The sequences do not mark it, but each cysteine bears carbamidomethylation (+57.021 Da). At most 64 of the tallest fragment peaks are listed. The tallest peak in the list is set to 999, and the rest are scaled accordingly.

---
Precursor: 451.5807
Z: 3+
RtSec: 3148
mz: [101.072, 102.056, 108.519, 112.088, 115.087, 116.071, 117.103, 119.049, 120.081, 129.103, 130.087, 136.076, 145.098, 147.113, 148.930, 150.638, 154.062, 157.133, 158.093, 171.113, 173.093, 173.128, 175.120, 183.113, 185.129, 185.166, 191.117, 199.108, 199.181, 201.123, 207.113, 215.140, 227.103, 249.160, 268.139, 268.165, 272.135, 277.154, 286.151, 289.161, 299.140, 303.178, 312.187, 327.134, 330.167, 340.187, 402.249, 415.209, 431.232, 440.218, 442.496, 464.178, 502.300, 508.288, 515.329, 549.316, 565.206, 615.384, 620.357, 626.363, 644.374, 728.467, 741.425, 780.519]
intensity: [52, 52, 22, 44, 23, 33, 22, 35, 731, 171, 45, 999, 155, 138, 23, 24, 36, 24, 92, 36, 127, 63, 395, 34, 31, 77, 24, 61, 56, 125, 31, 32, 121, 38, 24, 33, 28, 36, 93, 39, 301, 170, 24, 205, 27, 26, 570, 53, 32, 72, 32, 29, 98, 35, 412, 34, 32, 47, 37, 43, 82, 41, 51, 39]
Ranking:
- YYLATPEIVQR 99%
Theoretical neutral mass: 1351.7136 Da
Share of listed intensity explained: 64%
Bonds covered: 8 of 10
Protein match: Pyruvate:ferredoxin (Flavodoxin) oxidoreductase (HMPREF9195_00206, A0AA87NRN2)
Peak assignments: 136.076 (imm Y), 402.249 (y3), 515.329 (y4), 175.120 (y1), 299.140 (a2), 327.134 (b2), 303.178 (y2), 145.098 (internal AT-CO), 173.093 (internal AT), 227.103 (internal PE), 286.151 (y2-NH3), 158.093 (y1-NH3), 644.374 (y5), 440.218 (b3), 199.108 (internal TP), 102.056 (imm E), 101.072 (imm Q), 741.425 (y6), 112.088 (imm R-NH3), 626.363 (y5-H2O), 249.160 (internal YL-CO), 171.113 (internal TP-CO), 277.154 (internal YL), 185.129 (internal LA), 340.187 (internal PEI), 157.133 (internal LA-CO)

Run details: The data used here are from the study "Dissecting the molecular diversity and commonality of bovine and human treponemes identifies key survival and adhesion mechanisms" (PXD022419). Digestion of the proteins employed trypsin. Run on Q Exactive.